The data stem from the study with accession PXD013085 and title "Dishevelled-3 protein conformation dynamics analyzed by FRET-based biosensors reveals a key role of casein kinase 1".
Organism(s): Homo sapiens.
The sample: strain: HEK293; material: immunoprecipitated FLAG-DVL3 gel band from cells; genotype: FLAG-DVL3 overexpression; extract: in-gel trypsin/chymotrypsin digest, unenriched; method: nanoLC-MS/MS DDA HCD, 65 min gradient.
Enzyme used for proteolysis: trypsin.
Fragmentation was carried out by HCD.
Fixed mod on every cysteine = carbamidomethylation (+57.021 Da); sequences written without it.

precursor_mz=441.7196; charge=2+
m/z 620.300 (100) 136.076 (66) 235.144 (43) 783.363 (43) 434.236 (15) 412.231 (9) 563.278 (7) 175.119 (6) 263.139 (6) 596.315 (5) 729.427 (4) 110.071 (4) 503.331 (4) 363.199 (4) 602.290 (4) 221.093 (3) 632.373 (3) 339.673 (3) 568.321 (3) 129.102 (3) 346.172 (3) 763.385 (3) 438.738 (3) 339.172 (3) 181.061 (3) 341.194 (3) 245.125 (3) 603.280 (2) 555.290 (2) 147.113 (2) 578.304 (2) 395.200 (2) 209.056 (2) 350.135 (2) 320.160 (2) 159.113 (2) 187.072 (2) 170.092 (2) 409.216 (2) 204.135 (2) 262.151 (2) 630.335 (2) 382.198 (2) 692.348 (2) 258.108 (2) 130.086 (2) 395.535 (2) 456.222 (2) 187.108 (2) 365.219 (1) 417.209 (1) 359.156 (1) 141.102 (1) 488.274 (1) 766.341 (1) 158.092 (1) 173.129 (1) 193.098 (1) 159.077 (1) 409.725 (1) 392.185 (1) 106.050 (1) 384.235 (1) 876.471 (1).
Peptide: VYGEATSR, probability 99%
Modified residues: none
Theoretical neutral mass: 881.4243 Da
Bonds covered: 7 of 7
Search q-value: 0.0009
From protein: Carbonic anhydrase 2 (CA2, P00921)
Residues: 50-57
Precursor neutral mass: 881.425 Da
Fragment assignments:
y(1)+	175.119
y(2)+	262.151
y(3)+	363.199
y(4)+	434.236
y(5)+	563.278
y(6)+	620.300
y(7)+	783.363
y(7)++	392.185
b(2)+	263.139
b(3)+	320.160
y(1)-NH3+	158.092
y(3)-NH3+	346.172
y(4)-NH3+	417.209
y(6)-H2O+	602.290
y(7)-NH3+	766.341
b(6)-H2O+	603.280
a(2)+	235.144
int GE-CO	159.077
int GE	187.072
int YG-CO	193.098
int YG	221.093
int GEA	258.108
int YGE	350.135
int GEAT	359.156
imm Y	136.076